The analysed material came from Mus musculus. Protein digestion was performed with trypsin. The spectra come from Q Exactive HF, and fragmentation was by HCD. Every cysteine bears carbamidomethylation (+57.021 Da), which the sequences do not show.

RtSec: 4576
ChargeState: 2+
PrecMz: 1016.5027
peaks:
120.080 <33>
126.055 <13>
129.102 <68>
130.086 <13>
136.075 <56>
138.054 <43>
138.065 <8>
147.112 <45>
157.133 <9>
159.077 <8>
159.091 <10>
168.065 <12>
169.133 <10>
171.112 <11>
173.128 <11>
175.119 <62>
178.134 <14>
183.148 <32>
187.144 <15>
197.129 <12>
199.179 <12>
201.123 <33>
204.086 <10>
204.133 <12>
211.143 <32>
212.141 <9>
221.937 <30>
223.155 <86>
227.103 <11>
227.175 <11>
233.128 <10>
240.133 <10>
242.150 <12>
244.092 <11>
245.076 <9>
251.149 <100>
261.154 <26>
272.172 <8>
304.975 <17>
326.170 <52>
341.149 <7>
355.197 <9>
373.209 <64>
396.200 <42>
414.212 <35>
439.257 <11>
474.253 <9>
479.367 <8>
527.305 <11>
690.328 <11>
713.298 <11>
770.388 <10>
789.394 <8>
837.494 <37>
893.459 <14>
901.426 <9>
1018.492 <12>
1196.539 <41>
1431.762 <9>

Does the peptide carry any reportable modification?
No, none.

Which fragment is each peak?
y1 (147.11) | y3 (373.21) | y4 (474.25) | y6 (690.33) | y7 (789.39) | y9 (1018.49) | b2 (251.15) | b3 (414.21) | b4 (527.31) | b6 (770.39) | b7 (901.43) | y1-H2O (129.10) | y1-NH3 (130.09) | y3-H2O (355.20) | b3-H2O (396.20) | a2 (223.16) | immonium Y (136.08)

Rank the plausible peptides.
HLYLQDMLTQVSETPEK (0.99)